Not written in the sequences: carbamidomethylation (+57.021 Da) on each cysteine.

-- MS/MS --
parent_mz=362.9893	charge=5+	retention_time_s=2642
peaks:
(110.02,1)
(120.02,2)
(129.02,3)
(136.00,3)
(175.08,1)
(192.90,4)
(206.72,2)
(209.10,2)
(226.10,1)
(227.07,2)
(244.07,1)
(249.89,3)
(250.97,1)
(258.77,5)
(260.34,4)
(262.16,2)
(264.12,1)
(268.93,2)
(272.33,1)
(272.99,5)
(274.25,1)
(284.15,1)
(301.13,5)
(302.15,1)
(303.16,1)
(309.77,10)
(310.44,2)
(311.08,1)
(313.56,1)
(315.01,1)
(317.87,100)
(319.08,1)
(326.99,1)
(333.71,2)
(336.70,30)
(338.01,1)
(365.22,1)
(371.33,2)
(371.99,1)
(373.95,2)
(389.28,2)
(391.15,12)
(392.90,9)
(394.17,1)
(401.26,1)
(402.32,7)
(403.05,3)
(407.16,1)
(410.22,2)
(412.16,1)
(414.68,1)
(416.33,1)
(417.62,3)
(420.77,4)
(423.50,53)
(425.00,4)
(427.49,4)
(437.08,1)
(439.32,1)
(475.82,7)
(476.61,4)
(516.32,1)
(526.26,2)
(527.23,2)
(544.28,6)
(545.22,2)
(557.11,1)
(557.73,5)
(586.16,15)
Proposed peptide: DKYHPGYFGKVGMRR
Probability correct: 99%
Other contenders: -
Theoretical neutral mass: 1809.9097 Da | Precursor error: +0.2 ppm | Matched intensity: 61% | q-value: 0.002 | Precursor neutral mass: 1809.910 Da
Ions assigned: 136.00 imm Y, 309.77 y5++, 317.87 y8+++, 391.15 y10+++, 392.90 b10-H2O+++ or b10-NH3+++, 402.32 y7++, 423.50 y11+++, 475.82 y8++, 544.28 b4+, 545.22 b4+ M+1, 586.16 y10++

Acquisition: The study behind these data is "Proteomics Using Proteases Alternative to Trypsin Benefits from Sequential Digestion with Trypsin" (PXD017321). The sample analysed here came from Schizosaccharomyces pombe OY26. The sample: strain: oy26; material: whole cell lysate; extract: in-gel digest with AspN. For digestion, Asp-N was used. Acquisition: CID on LTQ Orbitrap Elite. The fragment scans are low resolution (about ±0.5 m/z).